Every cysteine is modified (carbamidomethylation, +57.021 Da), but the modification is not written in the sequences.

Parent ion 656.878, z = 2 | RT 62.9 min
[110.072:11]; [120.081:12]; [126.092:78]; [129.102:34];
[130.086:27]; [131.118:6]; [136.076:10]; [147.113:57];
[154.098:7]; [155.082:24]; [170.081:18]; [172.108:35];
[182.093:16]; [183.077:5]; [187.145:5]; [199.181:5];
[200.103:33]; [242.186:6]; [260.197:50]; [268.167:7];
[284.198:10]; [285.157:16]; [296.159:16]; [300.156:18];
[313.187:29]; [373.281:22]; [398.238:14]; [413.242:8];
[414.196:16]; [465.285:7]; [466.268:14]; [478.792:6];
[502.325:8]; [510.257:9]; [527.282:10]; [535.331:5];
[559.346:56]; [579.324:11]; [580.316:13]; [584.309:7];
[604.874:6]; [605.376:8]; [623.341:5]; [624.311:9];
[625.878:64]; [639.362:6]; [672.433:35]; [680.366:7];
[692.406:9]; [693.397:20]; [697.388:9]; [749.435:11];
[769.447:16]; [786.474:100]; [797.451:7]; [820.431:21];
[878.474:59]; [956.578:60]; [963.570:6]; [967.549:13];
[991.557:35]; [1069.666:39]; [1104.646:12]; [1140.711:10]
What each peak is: 129.102: y1-H2O; 130.086: y1-NH3; 147.113: y1; 172.108: a2; 182.093: b2-H2O; 183.077: b2-NH3; 200.103: b2; 242.186: y2-H2O; 260.197: y2; 285.157: NLG internal; 296.159: b3-NH3; 300.156: LGE internal; 313.187: b3; 373.281: y3; 413.242: LGEI internal; 414.196: NLGE internal; 502.325: y4; 510.257: b4-NH3; 527.282: b4; 559.346: y5; 672.433: y6; 769.447: y7-NH3; 786.474: y7
Rank 1: QALK(+86.00)NLGEILK - 0.99
Modified residues: malonylation on K4 | Formula: C58H101N15O19 | Explained intensity: 48% | Bond coverage: 9 of 10 | Species: Mus musculus | Neutral mass: 1311.741 Da

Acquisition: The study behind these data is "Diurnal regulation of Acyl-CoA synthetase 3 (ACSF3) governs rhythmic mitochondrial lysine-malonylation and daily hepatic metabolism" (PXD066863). The sample comes from Mus musculus. Conditions of this sample: material: liver; genotype: Acsf3 knockdown (sh-Acsf3); time: 21 hour; extract: anti-malonyl-lysine antibody enrichment; spike-in: heavy SILAC liver reference mix. Protease for the digest: trypsin. Note that the data were acquired on Orbitrap Exploris 480 with HCD fragmentation.